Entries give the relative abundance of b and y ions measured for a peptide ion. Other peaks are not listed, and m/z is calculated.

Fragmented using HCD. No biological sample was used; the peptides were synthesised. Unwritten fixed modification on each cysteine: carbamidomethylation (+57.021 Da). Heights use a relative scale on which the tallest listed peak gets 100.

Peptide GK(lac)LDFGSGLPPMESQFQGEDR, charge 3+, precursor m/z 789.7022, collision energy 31
175.119 100 y1
258.145 27 b2
290.146 14 y2
371.229 9 b3
476.210 25 y4
486.256 17 b4
548.239 6 y9^2+
604.269 13 y5
662.285 3 y11^2+
690.346 15 b6
701.340 12 b13^2+
710.812 70 y12^2+
751.337 28 y6
834.399 24 b8
879.396 10 y7
946.448 6 b17^2+
947.483 4 b9
966.428 27 y8
1044.536 4 b10
1055.481 4 y19^2+
1095.470 20 y9
1226.511 2 y10
1323.563 6 y11
1401.672 5 b13
1420.616 6 y12
1488.704 4 b14

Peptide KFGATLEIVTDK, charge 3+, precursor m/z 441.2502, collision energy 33
147.113 35 y1
231.632 3 y4^2+
262.140 52 y2
276.171 3 b2
288.174 1 y5^2+
333.192 4 b3
363.187 100 y3
404.229 11 b4
462.256 75 y4
505.277 33 b5
575.340 37 y5
618.361 23 b6
704.383 26 y6
747.404 24 b7
817.467 2 y7
860.488 4 b8

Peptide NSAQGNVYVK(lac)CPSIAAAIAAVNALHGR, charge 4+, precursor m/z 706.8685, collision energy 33
175.119 26 y1
202.082 18 b2
232.140 21 y2
273.119 10 b3
401.178 8 b4
419.238 9 y8^2+
458.199 9 b5
482.283 7 y4
511.295 23 y16^3+
511.299 23 y10^2+
553.320 18 y5
572.242 13 b6
582.336 9 y12^2+
617.854 7 y13^2+
664.367 10 y19^3+
667.363 41 y6
671.311 48 b7
674.396 9 y14^2+
766.432 100 y7
766.439 100 y16^2+
834.374 9 b8
837.469 59 y8
908.506 97 y9
933.442 11 b9
1021.590 61 y10
1092.627 48 y11
1163.664 45 y12
1234.702 45 y13
1531.870 19 y16

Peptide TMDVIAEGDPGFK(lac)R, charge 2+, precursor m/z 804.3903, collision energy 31
175.119 19 y1
233.095 18 b2
348.122 52 b3
375.235 4 y2
447.191 27 b4
489.238 1 y8^2+
522.303 3 y3
524.757 1 y9^2+
560.275 4 b5
579.325 2 y4
631.312 1 b6
676.378 100 y5
760.355 1 b7
791.405 2 y6
848.426 16 y7
977.469 13 y8
1029.456 1 b10
1048.506 37 y9
1161.590 19 y10
1260.658 2 y11
1375.685 6 y12
1506.726 1 y13

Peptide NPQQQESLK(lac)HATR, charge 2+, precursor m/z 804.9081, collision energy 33
175.119 20 y1
212.103 14 b2
276.167 17 y2
340.162 33 b3
347.204 37 y3
442.751 2 y7^2+
468.220 13 b4
484.263 59 y4
507.272 2 y8^2+
563.280 3 b9^2+
571.302 2 y9^2+
596.279 5 b5
635.331 6 y10^2+
684.379 41 y5
699.360 7 y11^2+
725.321 4 b6
747.887 54 y12^2+
797.463 22 y6
812.353 2 b7
884.495 66 y7
925.437 2 b8
1013.537 70 y8
1125.553 7 b9
1141.596 94 y9
1262.612 3 b10
1269.655 100 y10
1333.650 2 b11
1397.713 25 y11
1434.697 1 b12

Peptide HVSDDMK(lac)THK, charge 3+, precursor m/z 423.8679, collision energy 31
119.071 1 b2^2+
142.589 1 y2^2+
147.113 37 y1
162.587 1 b3^2+
193.113 6 y3^2+
237.135 90 b2
277.614 1 b5^2+
284.172 42 y2
293.171 18 y4^2+
324.167 9 b3
343.134 1 b6^2+
358.692 45 y5^2+
385.219 65 y3
416.205 16 y6^2+
439.194 43 b4
443.192 1 b7^2+
473.719 5 y7^2+
493.716 2 b8^2+
517.235 29 y8^2+
554.221 100 b5
562.245 4 b9^2+
566.769 11 y9^2+
585.336 75 y4
685.261 20 b6
716.376 16 y5
831.403 8 y6
885.377 4 b7
946.430 6 y7
986.425 5 b8
1033.462 8 y8

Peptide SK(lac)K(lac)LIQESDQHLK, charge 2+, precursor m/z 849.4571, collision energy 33
147.113 8 y1
260.197 6 y2
288.155 41 b2
397.256 15 y3
488.271 100 b3
525.314 14 y4
601.356 21 b4
640.341 7 y5
705.883 3 y11^2+
714.440 5 b5
727.373 18 y6
856.416 24 y7
971.541 4 b7
984.474 36 y8
1097.559 53 y9
1210.643 44 y10
1410.759 27 y11

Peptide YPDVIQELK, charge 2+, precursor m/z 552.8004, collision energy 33
147.113 100 y1
260.197 17 y2
261.123 8 b2
376.150 7 b3
389.239 5 y3
471.269 53 y8^2+
517.298 15 y4
588.303 9 b5
630.382 29 y5
729.451 18 y6
844.477 28 y7
941.530 25 y8

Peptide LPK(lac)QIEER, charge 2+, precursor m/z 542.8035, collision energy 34
175.119 9 y1
211.144 3 b2
270.163 1 b4^2+
304.162 14 y2
411.260 6 b3
433.204 6 y3
437.735 4 y6^2+
486.261 100 y7^2+
539.319 4 b4
546.288 12 y4
652.403 1 b5
674.347 29 y5
781.445 1 b6
874.463 35 y6
910.488 1 b7
971.516 17 y7

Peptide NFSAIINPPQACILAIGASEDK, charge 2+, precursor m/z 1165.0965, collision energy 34
262.119 100 b2
349.151 30 b3
420.188 79 b4
533.272 62 b5
606.273 54 y6
646.356 38 b6
719.357 25 y7
785.401 55 y15^2+
790.394 50 y8
1176.593 30 y11
1569.794 87 y15

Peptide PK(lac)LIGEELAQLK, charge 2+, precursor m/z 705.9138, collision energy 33
147.113 20 y1
260.197 17 y2
298.176 100 b2
388.255 11 y3
411.260 67 b3
420.229 4 b7^2+
459.293 18 y4
476.771 6 b8^2+
512.290 2 b9^2+
524.344 17 b4
572.377 9 y5
581.366 2 b5
657.387 2 y11^2+
701.419 10 y6
710.408 6 b6
830.462 5 y7
839.451 22 b7
887.483 50 y8
952.535 7 b8
1000.567 44 y9
1023.572 8 b9
1113.651 54 y10
1151.631 6 b10
1313.767 9 y11

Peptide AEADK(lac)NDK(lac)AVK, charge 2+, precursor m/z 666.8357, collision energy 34
147.113 42 y1
201.087 100 b2
246.181 21 y2
272.124 13 b3
317.218 24 y3
387.151 5 b4
473.764 16 y7^2+
517.334 29 y4
531.277 7 y8^2+
566.796 7 y9^2+
587.267 4 b5
631.317 2 y10^2+
632.361 29 y5
746.404 77 y6
946.520 48 y7
1016.453 2 b8
1061.547 58 y8
1087.490 1 b9
1132.584 78 y9
1186.559 2 b10
1261.627 2 y10